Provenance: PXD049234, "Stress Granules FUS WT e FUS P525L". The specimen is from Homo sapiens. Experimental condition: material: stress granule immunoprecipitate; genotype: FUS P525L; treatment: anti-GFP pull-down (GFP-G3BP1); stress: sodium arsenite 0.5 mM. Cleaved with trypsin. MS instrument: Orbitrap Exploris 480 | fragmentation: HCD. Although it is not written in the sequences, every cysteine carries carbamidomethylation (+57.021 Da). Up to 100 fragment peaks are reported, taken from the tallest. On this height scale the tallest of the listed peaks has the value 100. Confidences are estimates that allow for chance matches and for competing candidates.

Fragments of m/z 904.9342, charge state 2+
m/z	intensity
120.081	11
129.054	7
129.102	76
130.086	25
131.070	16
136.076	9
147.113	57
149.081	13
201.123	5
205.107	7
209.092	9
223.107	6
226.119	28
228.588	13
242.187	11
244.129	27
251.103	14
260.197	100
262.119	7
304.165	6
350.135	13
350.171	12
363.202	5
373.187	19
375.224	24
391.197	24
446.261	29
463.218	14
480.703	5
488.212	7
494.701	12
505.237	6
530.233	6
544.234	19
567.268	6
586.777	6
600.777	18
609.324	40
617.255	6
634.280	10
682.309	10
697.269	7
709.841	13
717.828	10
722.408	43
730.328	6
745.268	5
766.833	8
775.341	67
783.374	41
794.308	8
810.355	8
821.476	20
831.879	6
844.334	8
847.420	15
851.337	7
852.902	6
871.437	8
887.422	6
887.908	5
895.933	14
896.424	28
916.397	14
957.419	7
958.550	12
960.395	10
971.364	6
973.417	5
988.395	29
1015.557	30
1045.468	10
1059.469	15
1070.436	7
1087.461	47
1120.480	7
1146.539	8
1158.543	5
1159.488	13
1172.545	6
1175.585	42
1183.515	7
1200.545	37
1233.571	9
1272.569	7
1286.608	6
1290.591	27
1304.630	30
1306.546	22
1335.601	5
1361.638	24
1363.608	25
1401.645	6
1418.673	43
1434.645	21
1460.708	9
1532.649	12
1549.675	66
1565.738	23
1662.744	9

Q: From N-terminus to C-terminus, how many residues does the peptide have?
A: Number of residues: 15.

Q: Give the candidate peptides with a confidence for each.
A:
* DKFNECGHVLYADIK (prob. 99%)

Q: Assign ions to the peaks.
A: 260.197 y2 | 129.102 y1-H2O | 775.341 b13++ | 1549.675 b13 | 147.113 y1 | 1087.461 b9 | 1418.673 y12 | 722.408 y6 | 1175.585 y10 | 783.374 y13++ | 609.324 y5 | 1200.545 b10 | 1015.557 y9 | 1304.630 y11 | 988.395 b8 | 446.261 y4 | 226.119 b2-H2O | 896.424 p-NH3++ | 244.129 b2 | 130.086 y1-NH3 | 1363.608 b11 | 375.224 y3 | 391.197 b3 | 1565.738 y13 | 1434.645 b12 | 821.476 y7 | 373.187 b3-H2O | 544.234 b9++ | 600.777 b10++ | 847.420 y14++ | 1059.469 a9 | 895.933 p-H2O++ | 463.218 LYAD internal | 350.135 YAD internal | 709.841 y12++ | 1532.649 b13-NH3 | 494.701 b8++ | 120.081 F immonium | 242.187 y2-H2O | 682.309 b11++ | 960.395 a8 | 634.280 b5 | 717.828 b12++ | 1662.744 b14 | 136.076 Y immonium | 794.308 b6 | 766.833 b13-NH3++ | 262.119 FN internal | 1183.515 b10-NH3 | 1070.436 b9-NH3 | 851.337 b7 | 488.212 b4-NH3 | 505.237 b4 | 617.255 b5-NH3 | 971.364 b8-NH3 | 831.879 b14++ | 1401.645 y12-NH3 | 1172.545 a10 | 1286.608 y11-H2O | 363.202 a3

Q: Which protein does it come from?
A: Heterogeneous nuclear ribonucleoprotein M (HNRNPM, P52272), residues 671 to 685.